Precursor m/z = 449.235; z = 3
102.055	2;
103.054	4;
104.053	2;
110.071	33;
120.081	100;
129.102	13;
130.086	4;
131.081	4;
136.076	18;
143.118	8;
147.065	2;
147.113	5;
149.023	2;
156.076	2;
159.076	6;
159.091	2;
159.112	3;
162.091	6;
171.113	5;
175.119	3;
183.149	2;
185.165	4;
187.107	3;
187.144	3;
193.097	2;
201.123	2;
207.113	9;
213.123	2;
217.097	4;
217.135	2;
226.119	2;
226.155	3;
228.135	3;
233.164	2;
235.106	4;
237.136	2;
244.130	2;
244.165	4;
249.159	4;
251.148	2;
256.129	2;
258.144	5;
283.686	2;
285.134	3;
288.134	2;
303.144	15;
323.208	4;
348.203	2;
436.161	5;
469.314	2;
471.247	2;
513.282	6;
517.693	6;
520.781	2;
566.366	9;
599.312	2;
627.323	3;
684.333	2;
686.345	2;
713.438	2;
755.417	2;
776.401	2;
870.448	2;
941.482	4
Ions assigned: H immonium 110.071, F immonium 120.081, internal-SA-CO 131.081, internal-AV-CO 143.118, internal-SA 159.076, internal-AV 171.113, a2 207.113, b2-H2O 217.097, b2 235.106, internal-DK 244.130, internal-LH 251.148, internal-SAV 258.144, y2-H2O 285.134, b3-H2O 288.134, y2 303.144, internal-PLH 348.203, y8^2 471.247, y4 513.282, y9^2 520.781, y5 627.323, y6 755.417, y7 870.448, y8 941.482
ID: FSAVADKNPLHF
Estimated probability: 99%
Mods: none
Formula: C63H92N16O17
Theoretical neutral mass: 1344.6826 Da
Share of listed intensity explained: 61%
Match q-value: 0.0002
Source protein: FACT complex subunit spt16 (dre4, Q8IRG6)
Precursor neutral mass: 1344.683 Da
Cleavage: one end was not made by the enzyme
Order not shown by the fragments: F1-S2, P9-L10, H11-F12

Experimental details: The sample originates from Drosophila melanogaster. The protease used was trypsin. Fragmentation was carried out by HCD, with Q Exactive as the instrument.